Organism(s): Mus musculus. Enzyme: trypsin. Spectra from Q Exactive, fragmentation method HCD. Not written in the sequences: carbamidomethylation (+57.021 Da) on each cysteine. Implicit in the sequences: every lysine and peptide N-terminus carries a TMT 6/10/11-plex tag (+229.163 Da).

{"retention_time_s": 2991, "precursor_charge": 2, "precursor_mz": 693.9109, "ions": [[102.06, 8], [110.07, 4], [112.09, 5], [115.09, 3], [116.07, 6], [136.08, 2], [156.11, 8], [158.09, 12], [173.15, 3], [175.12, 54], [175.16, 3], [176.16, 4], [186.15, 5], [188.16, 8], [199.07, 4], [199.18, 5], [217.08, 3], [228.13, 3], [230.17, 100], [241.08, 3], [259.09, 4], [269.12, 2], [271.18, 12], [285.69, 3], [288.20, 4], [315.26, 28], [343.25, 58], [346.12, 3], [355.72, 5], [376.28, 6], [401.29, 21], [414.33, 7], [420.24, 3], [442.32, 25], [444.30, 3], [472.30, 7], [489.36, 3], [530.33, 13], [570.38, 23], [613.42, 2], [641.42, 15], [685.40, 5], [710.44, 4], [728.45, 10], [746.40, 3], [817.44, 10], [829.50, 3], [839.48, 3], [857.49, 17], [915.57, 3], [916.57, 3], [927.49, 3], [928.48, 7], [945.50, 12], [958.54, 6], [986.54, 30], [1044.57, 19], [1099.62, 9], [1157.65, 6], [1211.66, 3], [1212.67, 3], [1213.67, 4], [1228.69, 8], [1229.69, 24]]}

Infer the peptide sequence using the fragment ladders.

The neutral mass calculated from the precursor m/z 693.9109 and charge 2+ is 1385.807 Da.

y series, C-terminal end first, starting from the mass of water plus a proton (19.018):
y1 175.12: +156.10 = R
y2 288.20: +113.08 = L/I
y3 401.29: +113.09 = L/I
y4 530.33: +129.04 = E
y6 746.40: +216.07 = perhaps D + T, or E + S (order unknown)
y7 817.44: +71.04 = A
y8 945.50: +128.06 = Q
y9 1044.57: +99.07 = V
Interval from the last y ion to the full peptide (MH+): 342.24 = L/I with the terminal +229.16

b ladder (N-terminus first), start = proton (1.007):
b1 343.25: +342.24 = L/I with the terminal +229.16
b2 442.32: +99.07 = V
b3 570.38: +128.06 = Q
b4 641.42: +71.04 = A
b5 728.45: +87.03 = S
b6 857.49: +129.04 = E
b7 986.54: +129.05 = E
b8 1099.62: +113.08 = L/I
MH+ minus water minus the last b ion: 269.18 = perhaps L/I + R (order unknown)

With a calculated mass of 1385.808 Da, LVQASEELLR is the matched peptide. Telling L from I takes more than these masses.

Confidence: confident, 99%
Assigned peaks: intact tag at 230.17; b1 at 343.25; y1 at 175.12; b7 at 986.54; a1 at 315.26; b2 at 442.32; b3 at 570.38; y3 at 401.29; y9 at 1044.57; b6 at 857.49; b4 at 641.42; y4 at 530.33; y8 at 945.50; y2-NH3 at 271.18; y1-NH3 at 158.09; y7 at 817.44; b5 at 728.45; b8 at 1099.62; imm E at 102.06; a2 at 414.33; y8-NH3 at 928.48; a7 at 958.54; prec-NH3²⁺ at 685.40; imm R-NH3 at 112.09; y2 at 288.20; internal-SE-H2O at 199.07; b5-H2O at 710.44; internal-EE at 259.09; internal-EE-H2O at 241.08; y6 at 746.40; internal-SE at 217.08; internal-VQ at 228.13; internal-SEE at 346.12; a6 at 829.50; y8-H2O at 927.49; b6-H2O at 839.48; a4 at 613.42